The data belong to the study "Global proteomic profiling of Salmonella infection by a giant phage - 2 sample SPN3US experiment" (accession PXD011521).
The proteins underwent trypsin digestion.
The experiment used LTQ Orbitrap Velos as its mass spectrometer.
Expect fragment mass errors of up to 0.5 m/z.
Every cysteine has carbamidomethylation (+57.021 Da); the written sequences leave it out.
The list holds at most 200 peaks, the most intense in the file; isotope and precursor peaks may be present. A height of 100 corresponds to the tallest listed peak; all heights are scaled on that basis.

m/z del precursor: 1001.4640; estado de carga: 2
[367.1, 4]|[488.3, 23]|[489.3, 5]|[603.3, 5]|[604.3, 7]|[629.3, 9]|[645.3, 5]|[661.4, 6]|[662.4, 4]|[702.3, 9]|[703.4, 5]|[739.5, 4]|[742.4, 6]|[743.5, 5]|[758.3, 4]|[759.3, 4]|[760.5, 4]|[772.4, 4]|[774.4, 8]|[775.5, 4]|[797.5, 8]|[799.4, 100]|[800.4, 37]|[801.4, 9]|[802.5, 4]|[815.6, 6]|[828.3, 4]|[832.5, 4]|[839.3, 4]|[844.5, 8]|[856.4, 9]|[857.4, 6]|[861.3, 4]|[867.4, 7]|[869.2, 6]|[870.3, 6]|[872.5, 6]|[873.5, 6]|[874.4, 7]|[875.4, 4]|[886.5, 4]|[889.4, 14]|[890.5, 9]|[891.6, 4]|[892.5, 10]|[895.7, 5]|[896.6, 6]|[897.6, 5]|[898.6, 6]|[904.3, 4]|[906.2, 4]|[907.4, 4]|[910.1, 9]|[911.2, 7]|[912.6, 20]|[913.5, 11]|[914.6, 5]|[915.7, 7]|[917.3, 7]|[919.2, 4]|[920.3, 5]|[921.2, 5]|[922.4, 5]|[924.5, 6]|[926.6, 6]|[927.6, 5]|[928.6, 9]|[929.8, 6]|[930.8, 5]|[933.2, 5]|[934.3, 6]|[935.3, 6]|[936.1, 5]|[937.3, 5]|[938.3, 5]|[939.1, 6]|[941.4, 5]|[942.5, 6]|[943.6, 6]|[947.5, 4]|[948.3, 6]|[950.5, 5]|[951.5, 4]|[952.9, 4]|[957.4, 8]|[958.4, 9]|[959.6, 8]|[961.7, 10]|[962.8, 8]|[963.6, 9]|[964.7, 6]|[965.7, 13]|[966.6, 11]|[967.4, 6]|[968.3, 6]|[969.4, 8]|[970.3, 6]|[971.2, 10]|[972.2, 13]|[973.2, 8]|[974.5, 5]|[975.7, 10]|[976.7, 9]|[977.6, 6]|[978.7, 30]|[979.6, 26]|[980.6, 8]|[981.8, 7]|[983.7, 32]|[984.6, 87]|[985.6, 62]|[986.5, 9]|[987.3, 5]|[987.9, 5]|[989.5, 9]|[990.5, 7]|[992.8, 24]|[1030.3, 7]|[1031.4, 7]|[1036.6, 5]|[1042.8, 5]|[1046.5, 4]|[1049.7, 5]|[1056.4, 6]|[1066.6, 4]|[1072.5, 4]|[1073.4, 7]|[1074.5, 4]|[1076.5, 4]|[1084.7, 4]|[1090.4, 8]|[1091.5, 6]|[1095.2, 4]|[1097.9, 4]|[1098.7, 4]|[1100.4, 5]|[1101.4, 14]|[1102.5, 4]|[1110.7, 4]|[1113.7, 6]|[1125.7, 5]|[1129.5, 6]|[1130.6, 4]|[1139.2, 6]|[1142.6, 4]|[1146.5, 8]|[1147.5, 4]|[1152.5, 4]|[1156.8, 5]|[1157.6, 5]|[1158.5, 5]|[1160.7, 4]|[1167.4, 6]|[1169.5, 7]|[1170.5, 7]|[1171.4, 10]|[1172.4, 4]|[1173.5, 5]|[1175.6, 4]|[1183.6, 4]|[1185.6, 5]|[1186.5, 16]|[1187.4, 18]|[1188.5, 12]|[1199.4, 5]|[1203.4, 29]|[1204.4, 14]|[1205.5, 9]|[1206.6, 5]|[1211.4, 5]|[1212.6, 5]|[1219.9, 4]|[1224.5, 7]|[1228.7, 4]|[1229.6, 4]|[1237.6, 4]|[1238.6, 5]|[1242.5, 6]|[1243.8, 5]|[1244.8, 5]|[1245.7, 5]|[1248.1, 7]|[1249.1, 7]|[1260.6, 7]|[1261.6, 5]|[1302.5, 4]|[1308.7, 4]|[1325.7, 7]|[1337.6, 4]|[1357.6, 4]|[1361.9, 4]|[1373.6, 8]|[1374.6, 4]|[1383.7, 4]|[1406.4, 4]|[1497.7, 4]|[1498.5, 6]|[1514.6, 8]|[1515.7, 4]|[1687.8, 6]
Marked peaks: 815.6 [y7], 928.6 [y8 +I], 367.1 [b3 +HND], 629.3 [b5 +FD], 742.4 [b6 +L], 856.4 [b7 +N], 1187.4 [b9 +W[Dioxidation]I], 1383.7 [b11 +PV], 797.5 [y7-H2O], 839.3 [b7-NH3], 1056.4 [b8-H2O], 1169.5 [b9-H2O], 1170.5 [b9-NH3], 992.8 [parent-H2O(2+)], 857.4 [b7 M+1], 1188.5 [b9 M+1]
Leading candidate: HNDFDLNW[Dioxidation]IPVDSIER (prob. 0.40)